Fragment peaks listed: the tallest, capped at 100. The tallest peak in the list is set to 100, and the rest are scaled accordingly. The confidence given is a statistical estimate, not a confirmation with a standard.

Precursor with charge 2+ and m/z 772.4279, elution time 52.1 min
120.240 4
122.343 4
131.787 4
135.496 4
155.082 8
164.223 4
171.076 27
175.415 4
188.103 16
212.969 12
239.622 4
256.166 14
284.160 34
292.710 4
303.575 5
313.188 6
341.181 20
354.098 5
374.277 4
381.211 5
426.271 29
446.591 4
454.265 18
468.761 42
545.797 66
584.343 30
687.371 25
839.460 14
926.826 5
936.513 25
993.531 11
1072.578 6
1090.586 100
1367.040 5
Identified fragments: y6 584.343 | y9 839.460 | y10 936.513 | y10++ 468.761 | y11 993.531 | y12 1090.586 | y12++ 545.797 | y15++ 687.371 | b3 284.160 | b4 341.181 | b5 454.265 | y12-H2O 1072.578 | a3 256.166 | a4 313.188 | a5 426.271 | PG internal 155.082 | P[+15.9949]G internal 171.076 | P[+15.9949]GLP internal 381.211
Assignment: GIP[+15.9949]GLPGPPGTPGPSVK 0.75

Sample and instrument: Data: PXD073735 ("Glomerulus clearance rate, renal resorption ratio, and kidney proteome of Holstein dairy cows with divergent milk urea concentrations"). Source organism: Bos taurus. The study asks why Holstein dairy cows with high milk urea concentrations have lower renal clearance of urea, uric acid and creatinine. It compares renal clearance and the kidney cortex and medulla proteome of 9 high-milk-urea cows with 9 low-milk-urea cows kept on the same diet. Conditions of this sample: strain: German Holstein; material: kidney cortex and medulla; medium: total mixed ration, 15% crude protein. Protein cleavage by trypsin. Acquired on Q Exactive HF.